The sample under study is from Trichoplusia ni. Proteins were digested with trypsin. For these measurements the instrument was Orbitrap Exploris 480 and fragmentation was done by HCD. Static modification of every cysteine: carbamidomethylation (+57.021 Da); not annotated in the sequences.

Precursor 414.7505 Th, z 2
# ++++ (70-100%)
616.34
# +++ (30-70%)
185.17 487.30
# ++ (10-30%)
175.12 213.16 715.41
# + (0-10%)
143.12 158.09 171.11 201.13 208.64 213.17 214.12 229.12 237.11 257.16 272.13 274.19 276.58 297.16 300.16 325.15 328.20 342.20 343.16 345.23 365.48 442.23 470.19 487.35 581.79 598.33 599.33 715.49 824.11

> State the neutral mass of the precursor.
827.486 Da. Working: subtract the proton mass 1.00728 from the m/z, then multiply by 2.

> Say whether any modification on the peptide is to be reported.
No, nothing to report.

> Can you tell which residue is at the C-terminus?
That is arginine (R).

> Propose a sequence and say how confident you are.
IVEAAAVR, probability 0.99

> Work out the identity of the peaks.
internal AV-CO (143.12); y1-NH3 (158.09); internal AV (171.11); y1 (175.12); a2 (185.17); internal VE-CO (201.13); y4^2 (208.64); b2 (213.16); internal AAA (214.12); internal VE (229.12); y2-NH3 (257.16); internal EAA (272.13); y2 (274.19); internal VEA (300.16); y3-NH3 (328.20); b3 (342.20); internal EAAA (343.16); y3 (345.23); y5 (487.30); y6-H2O (598.33); y6 (616.34); y7 (715.41)

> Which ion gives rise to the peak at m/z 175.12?
The m/z 175.12 peak is y1, meaning the last residue (R), charge 1+.

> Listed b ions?
b2 and b3.